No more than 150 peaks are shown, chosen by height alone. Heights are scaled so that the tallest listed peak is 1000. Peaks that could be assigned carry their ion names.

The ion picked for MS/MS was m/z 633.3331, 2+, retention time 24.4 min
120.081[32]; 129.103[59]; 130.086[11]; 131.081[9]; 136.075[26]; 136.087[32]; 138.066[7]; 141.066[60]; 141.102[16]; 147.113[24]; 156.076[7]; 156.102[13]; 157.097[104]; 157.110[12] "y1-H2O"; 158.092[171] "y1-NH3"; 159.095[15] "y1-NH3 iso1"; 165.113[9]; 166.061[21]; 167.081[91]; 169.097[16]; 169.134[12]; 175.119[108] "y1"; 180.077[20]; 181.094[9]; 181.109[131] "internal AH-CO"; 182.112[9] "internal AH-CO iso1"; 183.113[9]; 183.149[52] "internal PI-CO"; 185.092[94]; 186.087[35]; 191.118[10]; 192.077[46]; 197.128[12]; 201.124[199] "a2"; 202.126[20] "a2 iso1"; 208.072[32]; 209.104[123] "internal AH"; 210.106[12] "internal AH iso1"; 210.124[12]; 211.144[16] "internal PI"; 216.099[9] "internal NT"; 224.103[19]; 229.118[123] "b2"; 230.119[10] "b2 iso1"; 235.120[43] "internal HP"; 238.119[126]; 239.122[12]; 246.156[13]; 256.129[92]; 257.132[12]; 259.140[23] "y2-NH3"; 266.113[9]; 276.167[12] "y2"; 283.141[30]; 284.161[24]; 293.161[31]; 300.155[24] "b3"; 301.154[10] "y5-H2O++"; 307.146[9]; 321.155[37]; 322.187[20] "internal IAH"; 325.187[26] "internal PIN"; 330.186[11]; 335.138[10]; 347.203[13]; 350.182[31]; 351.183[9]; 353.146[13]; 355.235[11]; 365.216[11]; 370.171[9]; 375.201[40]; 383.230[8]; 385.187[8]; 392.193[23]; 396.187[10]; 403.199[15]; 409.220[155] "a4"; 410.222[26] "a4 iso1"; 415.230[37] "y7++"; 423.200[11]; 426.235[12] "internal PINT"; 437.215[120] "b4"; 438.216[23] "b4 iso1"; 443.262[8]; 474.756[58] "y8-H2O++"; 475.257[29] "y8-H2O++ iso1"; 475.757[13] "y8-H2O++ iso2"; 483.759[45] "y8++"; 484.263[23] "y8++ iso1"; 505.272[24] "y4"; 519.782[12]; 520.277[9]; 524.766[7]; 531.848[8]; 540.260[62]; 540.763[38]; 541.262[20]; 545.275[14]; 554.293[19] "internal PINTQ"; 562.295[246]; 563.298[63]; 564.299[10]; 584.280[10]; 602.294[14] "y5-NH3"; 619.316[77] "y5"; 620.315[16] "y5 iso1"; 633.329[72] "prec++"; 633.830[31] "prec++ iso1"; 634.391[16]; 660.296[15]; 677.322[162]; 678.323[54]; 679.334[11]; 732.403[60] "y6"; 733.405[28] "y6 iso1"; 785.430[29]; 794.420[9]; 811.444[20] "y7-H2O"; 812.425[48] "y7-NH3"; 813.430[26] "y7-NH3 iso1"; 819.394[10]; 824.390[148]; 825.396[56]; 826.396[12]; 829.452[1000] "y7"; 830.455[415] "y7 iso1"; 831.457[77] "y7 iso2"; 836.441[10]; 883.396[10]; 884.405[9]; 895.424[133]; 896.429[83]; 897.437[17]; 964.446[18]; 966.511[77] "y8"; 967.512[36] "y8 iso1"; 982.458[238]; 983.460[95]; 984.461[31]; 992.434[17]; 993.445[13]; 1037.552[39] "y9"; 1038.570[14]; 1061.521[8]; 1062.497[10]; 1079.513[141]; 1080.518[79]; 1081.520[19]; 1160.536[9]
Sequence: DIAHPINTQTR (high, 99%)
PTMs: none; Molecular formula: C53H88N18O18; Calculated monoisotopic mass: 1264.6524 Da; Intensity explained: 52%; Order not shown by the fragments: D1-I2, T8-Q9

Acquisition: Recorded for this sample: organism: Clostridium kluyveri-dominated enrichment culture; material: cell pellet; medium: mineral medium. Digest: trypsin. Which instrument and fragmentation? Q Exactive and HCD.